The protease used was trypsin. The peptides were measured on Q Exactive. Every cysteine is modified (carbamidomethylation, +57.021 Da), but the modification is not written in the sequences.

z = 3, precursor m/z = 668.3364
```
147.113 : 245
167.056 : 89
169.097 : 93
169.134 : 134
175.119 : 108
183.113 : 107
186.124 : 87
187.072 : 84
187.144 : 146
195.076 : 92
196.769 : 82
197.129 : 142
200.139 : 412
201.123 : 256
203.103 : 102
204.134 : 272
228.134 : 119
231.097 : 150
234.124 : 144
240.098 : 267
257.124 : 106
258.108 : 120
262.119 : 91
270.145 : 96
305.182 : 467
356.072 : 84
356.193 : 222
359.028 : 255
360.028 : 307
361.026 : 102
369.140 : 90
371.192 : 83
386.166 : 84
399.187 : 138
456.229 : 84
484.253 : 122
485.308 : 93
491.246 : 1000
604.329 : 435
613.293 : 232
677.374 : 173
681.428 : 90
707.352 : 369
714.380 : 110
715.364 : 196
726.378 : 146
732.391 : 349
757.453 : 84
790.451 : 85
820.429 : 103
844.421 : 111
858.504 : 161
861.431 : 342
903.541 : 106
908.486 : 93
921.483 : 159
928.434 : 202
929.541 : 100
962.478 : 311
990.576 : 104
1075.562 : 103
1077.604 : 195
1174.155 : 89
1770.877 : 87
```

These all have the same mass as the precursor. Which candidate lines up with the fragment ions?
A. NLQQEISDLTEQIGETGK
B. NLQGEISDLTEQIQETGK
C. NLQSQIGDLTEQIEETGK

The answer is A, NLQQEISDLTEQIGETGK. Matched b and y fragment ions: 15 for A, 5 for B and 5 for C.

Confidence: firm, 99%
Annotation: 491.25 = y5 | 305.18 = y3 | 604.33 = y6 | 200.14 = a2 | 732.39 = y7 | 861.43 = y8 | 962.48 = y9 | 204.13 = y2 | 240.10 = int QE-H2O | 201.12 = int IS | 147.11 = y1 | 613.29 = b5 | 356.19 = b3 | 928.43 = b8 | 715.36 = y7-NH3 | 231.10 = int TE | 726.38 = b6 | 484.25 = b4 | 258.11 = int QE | 228.13 = b2 | 714.38 = y7-H2O | 183.11 = int IS-H2O | 257.12 = int QQ | 1075.56 = y10 | 203.10 = int TE-CO | 186.12 = y2-H2O | 187.07 = int GE | 386.17 = int QQE | 371.19 = int QEI